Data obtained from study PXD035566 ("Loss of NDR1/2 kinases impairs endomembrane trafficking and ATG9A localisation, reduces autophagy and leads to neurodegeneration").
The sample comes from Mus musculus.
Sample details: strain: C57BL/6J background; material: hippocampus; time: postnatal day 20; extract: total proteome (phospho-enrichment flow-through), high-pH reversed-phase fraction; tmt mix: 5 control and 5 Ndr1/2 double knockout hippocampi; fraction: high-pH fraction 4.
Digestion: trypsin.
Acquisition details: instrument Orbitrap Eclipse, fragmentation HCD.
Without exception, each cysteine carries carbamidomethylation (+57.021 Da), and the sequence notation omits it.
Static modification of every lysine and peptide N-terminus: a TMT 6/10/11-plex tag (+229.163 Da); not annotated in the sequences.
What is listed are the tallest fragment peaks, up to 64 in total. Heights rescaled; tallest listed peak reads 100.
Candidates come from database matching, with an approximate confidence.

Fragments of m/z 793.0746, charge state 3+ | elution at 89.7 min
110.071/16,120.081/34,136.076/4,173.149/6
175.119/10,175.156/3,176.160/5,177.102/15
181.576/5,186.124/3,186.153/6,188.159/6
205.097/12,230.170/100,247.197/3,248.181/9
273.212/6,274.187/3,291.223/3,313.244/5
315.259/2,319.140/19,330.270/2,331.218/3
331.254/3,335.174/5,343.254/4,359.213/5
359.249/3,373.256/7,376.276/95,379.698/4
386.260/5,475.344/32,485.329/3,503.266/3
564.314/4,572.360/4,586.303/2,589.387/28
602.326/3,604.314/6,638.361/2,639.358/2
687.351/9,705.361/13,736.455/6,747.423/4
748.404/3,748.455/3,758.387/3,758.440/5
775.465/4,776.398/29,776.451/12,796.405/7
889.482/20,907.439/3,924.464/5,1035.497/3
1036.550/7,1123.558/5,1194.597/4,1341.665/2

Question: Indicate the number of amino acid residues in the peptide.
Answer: It has 20 residues.

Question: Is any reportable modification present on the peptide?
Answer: Negative.

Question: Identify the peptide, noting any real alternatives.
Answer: ESGTTALFFAAQQGHNDVVR
P(correct): 99%
Alternatives: none close

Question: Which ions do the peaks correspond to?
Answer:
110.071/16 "H immonium",120.081/34 "F immonium",136.076/4 "?",173.149/6 "?"
175.119/10 "y1",175.156/3 "?",176.160/5 "?",177.102/15 "?"
181.576/5 "?",186.124/3 "?",186.153/6 "?",188.159/6 "?"
205.097/12 "?",230.170/100 "whole tag",247.197/3 "?",248.181/9 "?"
273.212/6 "?",274.187/3 "y2",291.223/3 "?",313.244/5 "?"
315.259/2 "?",319.140/19 "?",330.270/2 "?",331.218/3 "a1"
331.254/3 "?",335.174/5 "?",343.254/4 "?",359.213/5 "b1"
359.249/3 "?",373.256/7 "y3",376.276/95 "?",379.698/4 "?"
386.260/5 "?",475.344/32 "?",485.329/3 "?",503.266/3 "b3"
564.314/4 "?",572.360/4 "?",586.303/2 "b4-H2O",589.387/28 "?"
602.326/3 "y5",604.314/6 "b4",638.361/2 "?",639.358/2 "?"
687.351/9 "b5-H2O",705.361/13 "b5",736.455/6 "?",747.423/4 "?"
748.404/3 "a6",748.455/3 "?",758.387/3 "b6-H2O",758.440/5 "?"
775.465/4 "?",776.398/29 "b6",776.451/12 "?",796.405/7 "y7"
889.482/20 "b7",907.439/3 "y8-NH3",924.464/5 "y8",1035.497/3 "y9-NH3"
1036.550/7 "b8",1123.558/5 "y10",1194.597/4 "y11",1341.665/2 "y12"

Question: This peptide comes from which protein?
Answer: Ankyrin repeat domain 29 (Ankrd29, D3YVV3), residues 77 to 96.